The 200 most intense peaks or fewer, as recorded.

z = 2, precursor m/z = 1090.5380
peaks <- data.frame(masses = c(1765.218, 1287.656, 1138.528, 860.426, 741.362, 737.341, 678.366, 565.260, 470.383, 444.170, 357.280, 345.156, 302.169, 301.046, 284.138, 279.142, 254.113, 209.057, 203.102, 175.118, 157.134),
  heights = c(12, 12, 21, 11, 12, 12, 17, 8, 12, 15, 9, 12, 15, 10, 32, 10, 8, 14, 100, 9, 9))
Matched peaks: y2 (203.102) | y3 (302.169) | b6 (678.366) | b10 (1138.528) | int(PW) (284.138) | int(PWC[Carbamidomethyl]) (444.170)
Leading candidate: KFASMIEETTPWC[Carbamidomethyl]LALVPS (60%)
Measured neutral mass: 2179.061 Da

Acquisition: The specimen is from Nitrospira moscoviensis. Recorded for this sample: run type: fraction series; strain: M-1; genome: NZ_CP011801.1; material: cells; medium: NOB mineral salts medium with nitrite; setting: membrane bioreactor, steady state; extract: soluble protein fraction, high pH reversed-phase fractionated; fraction: high pH fraction 7. Digestion: trypsin. Mass spectrometer used: Q Exactive.